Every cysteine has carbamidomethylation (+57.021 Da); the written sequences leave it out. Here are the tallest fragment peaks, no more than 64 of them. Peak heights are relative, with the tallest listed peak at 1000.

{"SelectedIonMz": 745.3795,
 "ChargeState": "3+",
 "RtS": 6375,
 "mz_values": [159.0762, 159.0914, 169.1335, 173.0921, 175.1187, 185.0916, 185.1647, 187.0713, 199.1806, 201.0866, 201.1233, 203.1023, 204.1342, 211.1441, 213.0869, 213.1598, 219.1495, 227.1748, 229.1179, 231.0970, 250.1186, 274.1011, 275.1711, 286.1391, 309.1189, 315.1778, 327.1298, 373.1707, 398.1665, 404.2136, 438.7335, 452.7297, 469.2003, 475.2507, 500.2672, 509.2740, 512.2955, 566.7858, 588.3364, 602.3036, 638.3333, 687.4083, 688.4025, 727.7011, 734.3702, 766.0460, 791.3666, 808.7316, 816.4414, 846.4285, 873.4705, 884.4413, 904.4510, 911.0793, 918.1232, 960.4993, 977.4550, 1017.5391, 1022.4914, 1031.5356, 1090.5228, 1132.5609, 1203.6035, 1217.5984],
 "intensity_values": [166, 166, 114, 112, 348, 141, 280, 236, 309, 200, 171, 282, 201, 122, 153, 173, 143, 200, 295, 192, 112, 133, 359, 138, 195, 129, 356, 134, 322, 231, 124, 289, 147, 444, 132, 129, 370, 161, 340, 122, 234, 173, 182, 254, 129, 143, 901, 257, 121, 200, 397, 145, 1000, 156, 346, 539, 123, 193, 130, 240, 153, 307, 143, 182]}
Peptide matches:
  GTRPTYDLIDAASGEVIAEAGK	99%
Modifications: none | Theoretical neutral mass: 2233.1226 Da | Error: -2.7 ppm | Intensity explained: 62% | Backbone bonds with an ion: 16 of 21 | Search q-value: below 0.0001 | Protein: DNA-directed RNA polymerase subunit beta (rpoB, Q5LMQ5) | Protein's organism: Ruegeria pomeroyi | Precursor neutral mass: 2233.117 Da | Order not fixed by the main ion series: G1-T2, P4-D7, G21-K22
Matched peaks: 159.08 -> b2, 173.09 -> internal AE-28, 185.16 -> internal VI-28, 187.07 -> internal DA, 199.18 -> internal LI-28, 201.09 -> internal AE, 201.12 -> internal DL-28, 204.13 -> y2, 213.16 -> internal VI, 227.17 -> internal LI, 229.12 -> internal DL, 274.10 -> internal SGE, 275.17 -> y3, 286.14 -> internal GEV, 315.18 -> b3, 373.17 -> internal SGEV, 404.21 -> y4, 452.73 -> b8^2, 475.25 -> y5, 500.27 -> b9-18^2, 509.27 -> b9^2, 566.79 -> b10^2, 588.34 -> y6, 602.30 -> b11^2, 687.41 -> y7, 791.37 -> b7, 816.44 -> y8, 873.47 -> y9, 904.45 -> b8, 960.50 -> y10, 1017.54 -> b9, 1031.54 -> y11, 1132.56 -> b10, 1203.60 -> b11, 1217.60 -> y13

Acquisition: Species in the dataset: Alteromonas macleodii and Ruegeria pomeroyi DSS-3. Sample details: strain: DSS-3; material: cells; medium: glucose + acetate. Digestion: trypsin. Spectra from Orbitrap Fusion.